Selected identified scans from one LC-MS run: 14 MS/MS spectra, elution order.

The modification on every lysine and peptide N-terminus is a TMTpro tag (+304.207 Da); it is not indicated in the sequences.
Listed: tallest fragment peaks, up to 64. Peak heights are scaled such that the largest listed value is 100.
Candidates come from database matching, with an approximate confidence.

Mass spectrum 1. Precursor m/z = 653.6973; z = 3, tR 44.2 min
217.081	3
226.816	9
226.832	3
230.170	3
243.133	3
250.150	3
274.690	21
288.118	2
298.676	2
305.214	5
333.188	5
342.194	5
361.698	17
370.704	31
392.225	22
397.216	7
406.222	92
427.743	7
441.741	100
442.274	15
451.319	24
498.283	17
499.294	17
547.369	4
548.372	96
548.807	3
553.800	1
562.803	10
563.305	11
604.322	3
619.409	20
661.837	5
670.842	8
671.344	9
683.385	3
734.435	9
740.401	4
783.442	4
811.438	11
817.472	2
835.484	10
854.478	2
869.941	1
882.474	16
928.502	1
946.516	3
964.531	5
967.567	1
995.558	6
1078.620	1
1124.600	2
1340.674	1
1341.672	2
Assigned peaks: internal-TD (217.081), internal-LE (243.133), b2²⁺ (250.150), y2²⁺ (274.690), internal-TDA (288.118), b3²⁺ (298.676), intact tag (305.214), b4-H2O²⁺ (333.188), b4²⁺ (342.194), b5-H2O²⁺ (361.698), b5²⁺ (370.704), b6-H2O²⁺ (397.216), b6²⁺ (406.222), b7²⁺ (441.741), b1 (442.274), y1 (451.319), b8²⁺ (498.283), b2 (499.294), y2 (548.372), b9-H2O²⁺ (553.800), b9²⁺ (562.803), b9²⁺ isotope (563.305), b10-H2O²⁺ (604.322), y3 (619.409), b11-H2O²⁺ (661.837), b11²⁺ (670.842), b11²⁺ isotope (671.344), b4 (683.385), y4 (734.435), b5 (740.401), a6 (783.442), b6 (811.438), y5-H2O (817.472), y5 (835.484), a7 (854.478), b7 (882.474), y6-H2O (946.516), y6 (964.531), a8 (967.567), b8 (995.558), b9 (1124.600), b11 (1340.674), b11 isotope (1341.672)
Likeliest peptide: HGPSGAALETDAPK, 99%
PTMs: only the fixed ones
Theoretical neutral mass: 1958.0718 Da
Error: -0.9 ppm
Protein: Putative stress-induced protein OsmC (Bd0298, Q6MR03)

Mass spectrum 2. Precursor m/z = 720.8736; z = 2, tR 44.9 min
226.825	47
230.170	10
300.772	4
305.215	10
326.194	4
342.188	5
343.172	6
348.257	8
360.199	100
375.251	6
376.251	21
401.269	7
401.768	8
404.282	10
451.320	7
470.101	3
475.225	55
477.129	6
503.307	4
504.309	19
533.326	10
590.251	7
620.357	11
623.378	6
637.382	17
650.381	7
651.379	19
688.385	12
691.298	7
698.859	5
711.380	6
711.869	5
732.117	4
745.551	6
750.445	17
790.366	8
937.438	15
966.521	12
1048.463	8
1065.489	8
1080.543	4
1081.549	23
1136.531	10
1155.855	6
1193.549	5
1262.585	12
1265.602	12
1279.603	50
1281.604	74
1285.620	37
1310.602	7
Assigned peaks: intact tag (305.215), y3-H2O (342.188), y3-NH3 (343.172), a1 (348.257), y3 (360.199), b1 (376.251), y4 (475.225), b2 (504.309), y5 (590.251), a3 (623.378), b3 (651.379), y6 (691.298), p-H2O²⁺ (711.869), b4 (750.445), y7 (790.366), y8 (937.438), b6 (966.521), y9-NH3 (1048.463), y9 (1065.489), b7 (1081.549)
Likeliest peptide: AQFVTDDQGR, 99%
PTMs: only the fixed ones
Theoretical neutral mass: 1439.7329 Da
Error: -0.2 ppm
Protein: Uncharacterized protein (Bd1240, Q6MNK8)

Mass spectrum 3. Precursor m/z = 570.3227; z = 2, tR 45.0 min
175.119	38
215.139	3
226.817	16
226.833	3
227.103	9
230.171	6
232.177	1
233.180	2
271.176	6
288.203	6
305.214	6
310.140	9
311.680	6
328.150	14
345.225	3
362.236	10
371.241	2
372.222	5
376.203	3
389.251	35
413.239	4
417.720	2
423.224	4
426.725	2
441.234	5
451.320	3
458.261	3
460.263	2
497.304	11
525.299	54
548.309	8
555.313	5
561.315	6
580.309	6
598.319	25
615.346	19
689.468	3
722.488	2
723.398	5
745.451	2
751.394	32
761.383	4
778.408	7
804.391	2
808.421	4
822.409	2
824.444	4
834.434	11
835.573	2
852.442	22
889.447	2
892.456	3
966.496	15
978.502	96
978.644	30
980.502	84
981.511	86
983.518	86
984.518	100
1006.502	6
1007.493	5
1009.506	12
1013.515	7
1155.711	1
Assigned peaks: y1 (175.119), y2-NH3 (271.176), y2 (288.203), intact tag (305.214), internal-PET-H2O (310.140), internal-PET (328.150), b1 (362.236), y3-H2O (371.241), y3-NH3 (372.222), y3 (389.251), internal-PETL (441.234), a2 (497.304), b2 (525.299), p-H2O²⁺ (561.315), y5-NH3 (598.319), y5 (615.346), a4 (723.398), b4 (751.394), y6-NH3 (761.383), y6 (778.408), a5 (824.444), b5-H2O (834.434), b5 (852.442)
Likeliest peptide: GYPETLR, 98%
PTMs: only the fixed ones
Theoretical neutral mass: 1138.6307 Da
Error: +0.1 ppm
Protein: 5'-nucleotidase (Bd3551, Q6MHJ1)

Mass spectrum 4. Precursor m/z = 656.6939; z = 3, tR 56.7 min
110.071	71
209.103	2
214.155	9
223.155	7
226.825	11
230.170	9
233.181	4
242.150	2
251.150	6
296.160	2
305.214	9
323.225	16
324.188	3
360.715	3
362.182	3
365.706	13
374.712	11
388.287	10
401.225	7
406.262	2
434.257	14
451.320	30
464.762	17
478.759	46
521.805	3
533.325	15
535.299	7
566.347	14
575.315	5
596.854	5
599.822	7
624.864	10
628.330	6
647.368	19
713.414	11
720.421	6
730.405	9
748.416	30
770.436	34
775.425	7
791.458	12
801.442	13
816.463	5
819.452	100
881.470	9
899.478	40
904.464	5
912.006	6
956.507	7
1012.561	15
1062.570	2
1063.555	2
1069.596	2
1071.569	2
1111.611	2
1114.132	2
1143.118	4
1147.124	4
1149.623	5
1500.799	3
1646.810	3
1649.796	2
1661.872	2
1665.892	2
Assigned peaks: immonium H (110.071), internal-AH (209.103), internal-HI-CO (223.155), internal-HI (251.150), intact tag (305.214), a1 (406.262), b1 (434.257), y1 (451.320), b6²⁺ (478.759), b2 (533.325), b7²⁺ (535.299), y2 (566.347), y7²⁺ (575.315), b8²⁺ (599.822), b9²⁺ (628.330), b3 (647.368), y3 (713.414), a4 (720.421), b4-H2O (730.405), b4 (748.416), y4 (770.436), a5 (791.458), b5-H2O (801.442), b5 (819.452), y5-H2O (881.470), y5 (899.478), b6 (956.507), y6 (1012.561), b7 (1069.596), y7 (1149.623)
Likeliest peptide: EVNTAHIEGFDK, 99%
PTMs: only the fixed ones
Theoretical neutral mass: 1967.0609 Da
Error: -0.5 ppm
Protein: Flagellar hook-associated protein 1 (flgK, Q6MQD3)

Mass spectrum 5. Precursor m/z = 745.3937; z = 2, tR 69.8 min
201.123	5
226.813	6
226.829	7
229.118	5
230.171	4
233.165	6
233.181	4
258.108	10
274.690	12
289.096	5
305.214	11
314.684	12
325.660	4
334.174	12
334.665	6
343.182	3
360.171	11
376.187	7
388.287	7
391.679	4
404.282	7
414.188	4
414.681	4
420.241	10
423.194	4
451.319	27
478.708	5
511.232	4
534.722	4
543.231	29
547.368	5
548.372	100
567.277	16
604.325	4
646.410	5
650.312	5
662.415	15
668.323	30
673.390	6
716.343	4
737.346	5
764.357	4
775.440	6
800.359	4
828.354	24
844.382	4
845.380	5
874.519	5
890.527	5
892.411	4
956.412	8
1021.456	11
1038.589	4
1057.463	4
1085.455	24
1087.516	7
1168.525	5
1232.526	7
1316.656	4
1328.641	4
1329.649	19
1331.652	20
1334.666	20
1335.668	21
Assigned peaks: intact tag (305.214), b1 (404.282), y7-NH3²⁺ (478.708), b3 (646.410), y6 (844.382), b5 (874.519)
Likeliest peptide: VLEEVYYDR, 90%
PTMs: only the fixed ones
Theoretical neutral mass: 1488.7785 Da
Error: -3.8 ppm
Protein: Solute-binding protein family 3/N-terminal domain-containing protein (Bd1343, Q6MNB6)

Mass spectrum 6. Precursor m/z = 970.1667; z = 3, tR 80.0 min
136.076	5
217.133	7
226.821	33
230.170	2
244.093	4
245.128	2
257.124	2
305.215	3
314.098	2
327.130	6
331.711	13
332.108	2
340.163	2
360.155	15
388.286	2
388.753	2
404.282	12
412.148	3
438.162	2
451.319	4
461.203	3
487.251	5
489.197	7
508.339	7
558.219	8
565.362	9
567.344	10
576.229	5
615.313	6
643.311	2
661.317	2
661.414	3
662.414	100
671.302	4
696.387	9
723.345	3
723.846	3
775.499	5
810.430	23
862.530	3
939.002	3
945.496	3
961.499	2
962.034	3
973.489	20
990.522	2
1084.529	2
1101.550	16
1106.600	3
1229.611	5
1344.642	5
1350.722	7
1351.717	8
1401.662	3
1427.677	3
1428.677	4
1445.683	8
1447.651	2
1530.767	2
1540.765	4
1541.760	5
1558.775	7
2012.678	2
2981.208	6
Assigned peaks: immonium Y (136.076), internal-PF-CO (217.133), internal-EN (244.093), internal-PF (245.128), internal-QQ (257.124), intact tag (305.215), internal-DES-H2O (314.098), y4²⁺ (331.711), internal-DES (332.108), internal-PFD (360.155), b1 (404.282), y1 (451.319), internal-PFDE (489.197), y2 (508.339), y3 (565.362), b2 (567.344), internal-PFDES (576.229), y4 (662.414), b3 (696.387), y5 (775.499), b4 (810.430), y6 (862.530), a5 (945.496), b5 (973.489), b6-NH3 (1084.529), b6 (1101.550), y8 (1106.600), b7 (1229.611), b8 (1344.642), y10 (1350.722), y10 isotope (1351.717), b9-H2O (1427.677), b9-H2O isotope (1428.677), b9 (1445.683), a10 (1530.767), b10-H2O (1540.765), b10-H2O isotope (1541.760), b10 (1558.775)
Likeliest peptide: VYENYQQDTLPFDESLPGGK, 99%
PTMs: only the fixed ones
Theoretical neutral mass: 2907.4787 Da
Error: -0.2 ppm
Protein: Fibronectin type-III domain-containing protein (Bd1117, Q6MNW3)

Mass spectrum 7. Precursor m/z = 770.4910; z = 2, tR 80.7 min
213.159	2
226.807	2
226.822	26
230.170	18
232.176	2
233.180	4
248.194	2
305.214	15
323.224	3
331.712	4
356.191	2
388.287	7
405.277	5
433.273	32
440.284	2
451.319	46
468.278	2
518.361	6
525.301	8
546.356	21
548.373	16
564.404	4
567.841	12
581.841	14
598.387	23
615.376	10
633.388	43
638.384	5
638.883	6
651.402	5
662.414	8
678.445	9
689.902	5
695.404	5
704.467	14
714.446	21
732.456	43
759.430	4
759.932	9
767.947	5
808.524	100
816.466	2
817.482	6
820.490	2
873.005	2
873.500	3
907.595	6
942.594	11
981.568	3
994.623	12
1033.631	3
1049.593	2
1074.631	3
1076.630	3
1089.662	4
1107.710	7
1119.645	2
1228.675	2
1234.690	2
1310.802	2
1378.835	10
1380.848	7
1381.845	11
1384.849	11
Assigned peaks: intact tag (305.214), a1 (405.277), b1 (433.273), y1 (451.319), a2 (518.361), b2 (546.356), y2 (598.387), b3-H2O (615.376), b3 (633.388), b4-H2O (714.446), b4 (732.456), y4 (808.524), y5 (907.595), b6 (942.594), y6 (994.623), b7 (1089.662), y7 (1107.710)
Likeliest peptide: QISVPIFK, 99%
PTMs: only the fixed ones
Theoretical neutral mass: 1538.9681 Da
Error: -0.5 ppm
Protein: Lipoprotein (Bd1463, Q6MN03)

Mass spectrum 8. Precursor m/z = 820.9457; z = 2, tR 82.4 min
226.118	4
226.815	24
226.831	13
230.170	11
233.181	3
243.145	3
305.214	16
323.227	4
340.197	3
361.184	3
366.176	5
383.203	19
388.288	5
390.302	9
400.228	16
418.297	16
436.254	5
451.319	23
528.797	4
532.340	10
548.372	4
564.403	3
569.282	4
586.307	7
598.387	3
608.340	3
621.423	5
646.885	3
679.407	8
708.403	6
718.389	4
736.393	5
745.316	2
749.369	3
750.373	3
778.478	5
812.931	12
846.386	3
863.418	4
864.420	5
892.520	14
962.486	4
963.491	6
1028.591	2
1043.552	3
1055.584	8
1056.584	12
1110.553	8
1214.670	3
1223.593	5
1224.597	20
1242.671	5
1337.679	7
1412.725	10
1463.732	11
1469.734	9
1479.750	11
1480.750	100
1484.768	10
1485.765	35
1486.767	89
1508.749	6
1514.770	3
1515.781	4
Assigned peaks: intact tag (305.214), internal-NFV (361.184), y3-NH3 (383.203), a1 (390.302), y3 (400.228), b1 (418.297), b2 (532.340), y4-NH3 (569.282), y4 (586.307), b3 (679.407), y5 (749.369), b4 (778.478), y6-NH3 (846.386), y6 (863.418), y6 isotope (864.420), b5 (892.520), y7 (962.486), b6 (1055.584), y9 (1223.593)
Likeliest peptide: LNFVNYWPQR, 99%
PTMs: only the fixed ones
Theoretical neutral mass: 1639.8796 Da
Error: -1.6 ppm
Protein: Putative secreted protein (Bd0993, Q6MP71)

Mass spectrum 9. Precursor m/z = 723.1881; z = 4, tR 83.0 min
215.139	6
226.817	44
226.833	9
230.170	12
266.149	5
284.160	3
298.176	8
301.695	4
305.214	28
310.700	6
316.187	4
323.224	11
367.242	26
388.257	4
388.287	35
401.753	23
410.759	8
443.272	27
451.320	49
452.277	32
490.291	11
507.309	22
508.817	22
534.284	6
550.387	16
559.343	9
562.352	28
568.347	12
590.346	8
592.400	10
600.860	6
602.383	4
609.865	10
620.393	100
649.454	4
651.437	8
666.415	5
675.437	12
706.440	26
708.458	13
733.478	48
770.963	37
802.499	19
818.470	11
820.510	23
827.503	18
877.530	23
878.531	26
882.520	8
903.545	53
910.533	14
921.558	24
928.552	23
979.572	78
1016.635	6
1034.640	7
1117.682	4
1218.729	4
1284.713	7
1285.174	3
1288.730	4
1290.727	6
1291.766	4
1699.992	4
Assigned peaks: internal-TI (215.139), internal-TIT-H2O (298.176), intact tag (305.214), internal-TIT (316.187), y1 (451.320), y7²⁺ (490.291), b2 (507.309), y2 (550.387), internal-EK (562.352), a3 (592.400), b3-H2O (602.383), b3 (620.393), y3 (651.437), internal-LEK (675.437), y8²⁺ (706.440), y4 (708.458), b4 (733.478), y9²⁺ (770.963), b5-H2O (802.499), b5 (820.510), y10²⁺ (827.503), y6 (882.520), b6-H2O (903.545), b6 (921.558), y12²⁺ (928.552), y7 (979.572), b7-H2O (1016.635), b7 (1034.640), b8-H2O (1117.682), b9-H2O (1218.729)
Likeliest peptide: TTIISTITTLEKPSSGTVK, 99%
PTMs: only the fixed ones
Theoretical neutral mass: 2888.7256 Da
Error: -0.8 ppm
Protein: Putative ATP-binding component of a transport system (yadG, Q6ML88)

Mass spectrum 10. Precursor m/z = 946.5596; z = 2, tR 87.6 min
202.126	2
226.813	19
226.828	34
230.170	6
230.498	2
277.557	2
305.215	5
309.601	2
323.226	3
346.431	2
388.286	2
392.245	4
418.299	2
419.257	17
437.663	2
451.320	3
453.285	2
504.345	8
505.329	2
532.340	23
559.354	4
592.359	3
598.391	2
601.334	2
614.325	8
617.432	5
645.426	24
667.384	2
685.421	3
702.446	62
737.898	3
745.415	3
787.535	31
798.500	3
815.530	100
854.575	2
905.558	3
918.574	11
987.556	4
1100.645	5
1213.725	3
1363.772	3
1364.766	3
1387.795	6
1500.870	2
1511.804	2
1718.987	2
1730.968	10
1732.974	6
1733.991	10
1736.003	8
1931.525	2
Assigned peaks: intact tag (305.215), b1 (392.245), b2 (505.329), y5 (559.354), b3 (592.359), b6 (905.558), y9 (987.556), y10 (1100.645), y11 (1213.725), y13 (1387.795), y14 (1500.870)
Likeliest peptide: SISSLLSQNVSLLAR, 90%
PTMs: only the fixed ones
Theoretical neutral mass: 1891.1063 Da
Error: -0.9 ppm
Protein: Recombinase (Bd2271, Q6MKV6)

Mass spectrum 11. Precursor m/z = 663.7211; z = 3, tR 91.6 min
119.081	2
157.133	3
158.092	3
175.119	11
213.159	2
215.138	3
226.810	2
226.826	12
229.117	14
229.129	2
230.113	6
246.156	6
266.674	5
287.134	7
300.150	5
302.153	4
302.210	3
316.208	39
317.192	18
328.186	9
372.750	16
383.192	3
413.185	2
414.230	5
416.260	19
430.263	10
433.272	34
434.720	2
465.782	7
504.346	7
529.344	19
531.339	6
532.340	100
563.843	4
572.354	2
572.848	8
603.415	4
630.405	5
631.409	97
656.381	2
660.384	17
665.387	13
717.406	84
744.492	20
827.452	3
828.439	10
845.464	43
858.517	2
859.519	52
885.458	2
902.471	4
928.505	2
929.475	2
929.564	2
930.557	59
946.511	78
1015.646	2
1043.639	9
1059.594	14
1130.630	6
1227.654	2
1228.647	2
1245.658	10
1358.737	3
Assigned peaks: y1-NH3 (158.092), y1 (175.119), internal-VI (213.159), internal-IT (215.138), internal-ID (229.117), y2-NH3 (229.129), internal-TQ (230.113), y2 (246.156), internal-TQG (287.134), internal-GML (302.153), y3 (317.192), internal-VID (328.186), internal-AITQ (414.230), y4 (416.260), b1 (433.272), a2 (504.346), y5 (529.344), b2 (532.340), a3 (603.415), b3 (631.409), y6 (660.384), y7 (717.406), b4 (744.492), y8-NH3 (828.439), y8 (845.464), b5 (859.519), y9-H2O (928.505), b6 (930.557), y9 (946.511), a7 (1015.646), b7 (1043.639), y10 (1059.594), y11 (1130.630), y12-H2O (1227.654), y12-H2O isotope (1228.647), y12 (1245.658), y13 (1358.737)
Likeliest peptide: QVVIDAITQGMLVAAR, 99%
PTMs: only the fixed ones
Theoretical neutral mass: 1988.1413 Da
Error: +0.1 ppm
Protein: Transcription termination/antitermination protein NusA (nusA, Q6MMS7)

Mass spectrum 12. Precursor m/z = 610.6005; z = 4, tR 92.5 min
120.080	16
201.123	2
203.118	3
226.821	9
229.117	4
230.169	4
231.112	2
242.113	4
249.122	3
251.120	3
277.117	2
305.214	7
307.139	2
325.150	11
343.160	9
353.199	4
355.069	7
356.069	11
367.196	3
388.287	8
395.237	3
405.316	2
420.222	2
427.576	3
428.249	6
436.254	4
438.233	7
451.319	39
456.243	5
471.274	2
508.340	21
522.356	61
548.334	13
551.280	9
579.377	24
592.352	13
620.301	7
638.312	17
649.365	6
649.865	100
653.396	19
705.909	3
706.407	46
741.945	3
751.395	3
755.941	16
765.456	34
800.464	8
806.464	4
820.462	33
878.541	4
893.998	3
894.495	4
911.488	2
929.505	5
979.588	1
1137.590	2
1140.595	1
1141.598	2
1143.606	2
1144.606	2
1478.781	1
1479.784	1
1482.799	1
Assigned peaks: immonium F (120.080), internal-SL (201.123), internal-DL (229.117), internal-EF-CO (249.122), internal-EF (277.117), intact tag (305.214), b1 (436.254), y1 (451.319), y2 (522.356), internal-KD (548.334), b2 (551.280), b5²⁺ (592.352), b3-H2O (620.301), b3 (638.312), b6²⁺ (649.865), y3 (653.396), b7²⁺ (706.407), b4 (751.395), b8²⁺ (755.941), y4 (800.464), b9²⁺ (820.462), b10²⁺ (893.998), b10²⁺ isotope (894.495), y5-H2O (911.488), y5 (929.505)
Likeliest peptide: MDSLKDLVEFMAK, 99%
PTMs: only the fixed ones
Theoretical neutral mass: 2438.3735 Da
Error: -0.2 ppm
Protein: RNA-binding protein KhpA (khpA, Q6ML95)

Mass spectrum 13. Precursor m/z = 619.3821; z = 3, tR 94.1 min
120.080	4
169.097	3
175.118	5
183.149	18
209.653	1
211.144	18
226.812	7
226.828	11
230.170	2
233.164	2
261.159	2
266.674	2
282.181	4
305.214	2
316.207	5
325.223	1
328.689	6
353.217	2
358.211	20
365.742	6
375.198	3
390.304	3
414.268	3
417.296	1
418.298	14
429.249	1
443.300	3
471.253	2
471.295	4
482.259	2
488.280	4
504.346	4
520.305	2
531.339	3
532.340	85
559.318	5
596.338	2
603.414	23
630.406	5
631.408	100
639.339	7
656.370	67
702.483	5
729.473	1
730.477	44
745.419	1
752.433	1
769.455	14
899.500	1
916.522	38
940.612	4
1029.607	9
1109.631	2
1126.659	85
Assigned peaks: immonium F (120.080), internal-PA (169.097), y1 (175.118), internal-PI-CO (183.149), internal-PI (211.144), internal-IF-CO (233.164), internal-IF (261.159), internal-LPA (282.181), intact tag (305.214), y6²⁺ (328.689), internal-PALA (353.217), internal-PIF (358.211), y3 (375.198), a1 (390.304), b1 (418.298), internal-FLPA (429.249), y4-NH3 (471.253), internal-PIFL (471.295), internal-PALAE (482.259), y4 (488.280), a2 (504.346), b2 (532.340), y5 (559.318), a3 (603.414), b3 (631.408), y6-NH3 (639.339), y6 (656.370), a4 (702.483), b4 (730.477), y7-NH3 (752.433), y7 (769.455), y8-NH3 (899.500), y8 (916.522), b6 (940.612), y9 (1029.607), y10-NH3 (1109.631), y10 (1126.659)
Likeliest peptide: LNVVPIFLPALAER, 99%
PTMs: only the fixed ones
Theoretical neutral mass: 1855.1256 Da
Error: -0.6 ppm
Protein: Probable transcriptional regulatory protein zraR (Bd3360, Q6MI19)

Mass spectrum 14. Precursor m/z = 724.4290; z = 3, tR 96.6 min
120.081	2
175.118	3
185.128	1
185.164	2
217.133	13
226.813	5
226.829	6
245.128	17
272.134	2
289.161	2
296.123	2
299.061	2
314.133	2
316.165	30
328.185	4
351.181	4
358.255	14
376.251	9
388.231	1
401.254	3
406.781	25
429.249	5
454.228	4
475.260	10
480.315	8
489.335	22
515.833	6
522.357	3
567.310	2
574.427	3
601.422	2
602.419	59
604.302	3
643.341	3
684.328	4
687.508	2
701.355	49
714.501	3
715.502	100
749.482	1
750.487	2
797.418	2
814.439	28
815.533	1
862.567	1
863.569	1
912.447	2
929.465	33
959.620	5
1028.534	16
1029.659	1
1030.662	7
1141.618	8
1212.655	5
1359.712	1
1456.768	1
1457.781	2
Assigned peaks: immonium F (120.081), y1 (175.118), internal-AL (185.128), internal-PF-CO (217.133), internal-PF (245.128), y2-NH3 (272.134), y2 (289.161), internal-PES-H2O (296.123), internal-PES (314.133), internal-PFA (316.165), internal-LVD (328.185), y6²⁺ (351.181), b1 (376.251), y3 (388.231), internal-LPFA (429.249), y4 (475.260), b2 (489.335), a3 (574.427), b3 (602.419), y5 (604.302), internal-PFALVD (643.341), y6-NH3 (684.328), a4 (687.508), y6 (701.355), b4 (715.502), y7-NH3 (797.418), y7 (814.439), y8-NH3 (912.447), y8 (929.465), b6 (959.620), y9 (1028.534), b7 (1030.662), y10 (1141.618), y11 (1212.655), y12 (1359.712), y13 (1456.768), y13 isotope (1457.781)
Likeliest peptide: ALILPFALVDLPESVNR, 99%
PTMs: only the fixed ones
Theoretical neutral mass: 2170.2686 Da
Error: -1.6 ppm
Protein: Uncharacterized protein (Bd2429, Q6MKG4)

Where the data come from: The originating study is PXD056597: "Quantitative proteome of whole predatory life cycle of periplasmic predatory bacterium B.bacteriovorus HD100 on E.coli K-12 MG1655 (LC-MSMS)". Species sampled: Bdellovibrio bacteriovorus HD100. The sample: strain: HD100 and K-12 MG1655; material: cell pellet; genotype: wild type; medium: Ca/HEPES buffer. Peptides were produced with trypsin as the protease. The instrument was Orbitrap Fusion Lumos.